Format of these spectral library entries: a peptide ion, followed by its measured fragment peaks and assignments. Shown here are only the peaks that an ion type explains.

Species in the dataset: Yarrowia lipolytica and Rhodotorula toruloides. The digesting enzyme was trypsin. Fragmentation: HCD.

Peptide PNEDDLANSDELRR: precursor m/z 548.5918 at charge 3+
175.118|0.86 y1
184.107|0.22 a2
212.102|0.70 b2
287.177|0.23 y4++
341.145|0.25 b3
480.745|0.38 y8++
481.246|0.42 y8++ isotope
537.286|0.50 y9++
542.919|0.55 p-NH3+++
594.796|0.43 y10++
652.313|0.51 y11++
716.835|0.80 y12++
765.348|0.36 y13-NH3++
773.857|1.00 y13++
Conf.: 99%